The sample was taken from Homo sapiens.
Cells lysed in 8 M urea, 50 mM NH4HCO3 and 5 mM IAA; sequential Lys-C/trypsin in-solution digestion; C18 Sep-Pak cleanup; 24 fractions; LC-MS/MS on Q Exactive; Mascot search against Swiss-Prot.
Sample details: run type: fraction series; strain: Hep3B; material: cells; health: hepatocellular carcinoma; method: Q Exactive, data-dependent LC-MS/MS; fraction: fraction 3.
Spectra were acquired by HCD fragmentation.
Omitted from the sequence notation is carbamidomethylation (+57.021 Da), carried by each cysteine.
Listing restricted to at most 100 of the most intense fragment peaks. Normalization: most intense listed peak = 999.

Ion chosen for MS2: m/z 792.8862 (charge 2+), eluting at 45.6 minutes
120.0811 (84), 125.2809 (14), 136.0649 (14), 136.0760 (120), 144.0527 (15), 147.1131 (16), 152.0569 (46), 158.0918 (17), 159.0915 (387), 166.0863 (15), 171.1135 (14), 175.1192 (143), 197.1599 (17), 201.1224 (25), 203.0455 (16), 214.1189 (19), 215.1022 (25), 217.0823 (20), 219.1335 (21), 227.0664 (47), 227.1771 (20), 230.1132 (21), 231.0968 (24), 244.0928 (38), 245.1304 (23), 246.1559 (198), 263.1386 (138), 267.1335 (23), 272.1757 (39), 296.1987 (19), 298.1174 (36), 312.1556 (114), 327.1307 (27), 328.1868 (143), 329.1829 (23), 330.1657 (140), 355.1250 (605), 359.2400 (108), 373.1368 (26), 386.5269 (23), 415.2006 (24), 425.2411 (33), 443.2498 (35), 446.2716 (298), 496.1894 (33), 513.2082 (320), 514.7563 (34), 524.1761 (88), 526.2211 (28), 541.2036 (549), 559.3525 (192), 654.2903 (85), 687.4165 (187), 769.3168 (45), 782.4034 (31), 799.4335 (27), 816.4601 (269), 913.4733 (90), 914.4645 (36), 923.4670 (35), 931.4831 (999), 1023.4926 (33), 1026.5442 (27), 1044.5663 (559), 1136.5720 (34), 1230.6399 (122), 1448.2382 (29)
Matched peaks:
m/z 175.12: y1 +R
m/z 246.16: y2 +A
m/z 359.24: y3 +I
m/z 446.27: y4 +S
m/z 559.35: y5 +L
m/z 687.42: y6 +Q
m/z 816.46: y7 +E
m/z 931.48: y8 +D
m/z 1044.57: y9 +L
m/z 1230.64: y10 +W
m/z 227.07: b2 +[Gln->pyro-Glu]-QD
m/z 355.13: b3 +Q
m/z 541.20: b4 +W
m/z 654.29: b5 +L
m/z 769.32: b6 +D
m/z 158.09: y1-NH3
m/z 799.43: y7-NH3
m/z 913.47: y8-H2O
m/z 914.46: y8-NH3
m/z 524.18: b4-NH3
m/z 327.13: a3
m/z 513.21: a4
m/z 201.12: LS internal
m/z 244.09: DQ internal
m/z 329.18: QLS internal
m/z 373.14: DEQ internal
m/z 415.20: WLD internal
m/z 159.09: immonium W
Possible identities:
#1 [Gln->pyro-Glu]-QDQWLDEQLSIAR, probability 0.99
Formula: C69H105N19O24
Calculated mass: 1583.7580 Da
Explained intensity: 78%
Species: Homo sapiens